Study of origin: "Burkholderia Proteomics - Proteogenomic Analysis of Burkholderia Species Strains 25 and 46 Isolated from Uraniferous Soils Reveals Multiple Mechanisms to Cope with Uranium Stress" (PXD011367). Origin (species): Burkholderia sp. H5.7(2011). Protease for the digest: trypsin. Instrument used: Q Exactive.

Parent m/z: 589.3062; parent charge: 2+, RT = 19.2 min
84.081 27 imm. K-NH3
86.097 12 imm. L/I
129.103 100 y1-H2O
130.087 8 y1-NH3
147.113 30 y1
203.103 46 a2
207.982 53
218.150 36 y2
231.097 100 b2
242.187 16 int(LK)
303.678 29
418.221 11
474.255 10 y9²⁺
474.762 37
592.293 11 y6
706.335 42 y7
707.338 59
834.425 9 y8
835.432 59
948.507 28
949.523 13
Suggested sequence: TELKNTGSEAK
Match probability: 99%
Modified residues: none; Elemental formula: C48H84N14O20; Calculated monoisotopic mass: 1176.5986 Da; Error: -0.7 ppm; Explained intensity: 61%; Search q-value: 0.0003; Measured neutral mass: 1176.598 Da; Order taken from the database: T1-E2, T6-E9